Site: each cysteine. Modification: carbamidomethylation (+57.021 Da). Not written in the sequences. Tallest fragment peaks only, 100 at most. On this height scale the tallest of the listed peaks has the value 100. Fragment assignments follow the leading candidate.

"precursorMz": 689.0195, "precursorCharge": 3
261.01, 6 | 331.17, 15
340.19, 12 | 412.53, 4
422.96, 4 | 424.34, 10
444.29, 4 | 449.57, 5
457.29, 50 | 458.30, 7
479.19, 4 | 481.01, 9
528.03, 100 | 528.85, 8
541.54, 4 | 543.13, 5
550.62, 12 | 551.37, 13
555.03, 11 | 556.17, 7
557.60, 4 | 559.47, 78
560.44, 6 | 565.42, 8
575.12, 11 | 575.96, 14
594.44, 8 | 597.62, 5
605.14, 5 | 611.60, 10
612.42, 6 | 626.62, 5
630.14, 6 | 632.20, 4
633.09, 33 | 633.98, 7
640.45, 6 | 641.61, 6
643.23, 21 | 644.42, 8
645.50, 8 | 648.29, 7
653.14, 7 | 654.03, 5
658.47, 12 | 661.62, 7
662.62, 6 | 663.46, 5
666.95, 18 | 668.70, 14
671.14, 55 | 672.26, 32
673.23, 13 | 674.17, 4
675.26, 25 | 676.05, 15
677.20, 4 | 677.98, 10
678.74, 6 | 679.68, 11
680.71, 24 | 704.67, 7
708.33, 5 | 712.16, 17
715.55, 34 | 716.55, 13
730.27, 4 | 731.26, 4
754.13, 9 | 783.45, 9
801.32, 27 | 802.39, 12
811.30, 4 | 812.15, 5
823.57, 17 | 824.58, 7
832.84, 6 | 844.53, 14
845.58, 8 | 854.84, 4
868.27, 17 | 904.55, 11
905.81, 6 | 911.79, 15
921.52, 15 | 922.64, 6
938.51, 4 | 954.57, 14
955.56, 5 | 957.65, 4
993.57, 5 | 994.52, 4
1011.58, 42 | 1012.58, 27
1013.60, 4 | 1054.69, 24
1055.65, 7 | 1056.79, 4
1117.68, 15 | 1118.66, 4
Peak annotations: 331.17 y3, 559.47 y5, 658.47 y6, 715.55 y7, 844.53 y8, 957.65 y9, 1054.69 y10, 528.03 y10^2, 633.09 y12^2, 668.70 y13^2, 712.16 y14^2, 643.23 b7, 730.27 b8, 801.32 b9, 1011.58 b11, 555.03 b12^2, 611.60 b13^2, 754.13 b16^2, 868.27 b18^2, 911.79 b19^2, 640.45 y6-18, 783.45 b9-18, 666.95 b14-18^2, 560.44 y5 iso1, 644.42 b7 iso1, 716.55 y7 iso1, 802.39 b9 iso1, 845.58 y8 iso1, 1012.58 b11 iso1, 1055.65 y10 iso1
Possible identities: {"AAEN(+0.98)GAQSAPLPLEGVDISPK": "50%", "AAENGAQ(+0.98)SAPLPLEGVDISPK": "45%"}
From protein: Peptidyl-prolyl cis-trans isomerase FKBP4 (Fkbp4, P30416) | Location: 8-28 | Organism: Mus musculus | Neutral mass: 2064.037 Da

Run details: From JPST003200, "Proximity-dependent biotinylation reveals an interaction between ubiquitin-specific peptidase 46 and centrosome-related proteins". The sample was prepared from Mus musculus. Recorded for this sample: strain: Neuro2a; material: cells; treatment: biotin; extract: streptavidin pull-down, SDS-PAGE gel slice, in-gel trypsin digest; method: nanoLC C18, LTQ-Orbitrap Velos Pro, data-dependent CID. The peptides result from digestion with trypsin. Expect fragment mass errors of up to 0.5 m/z.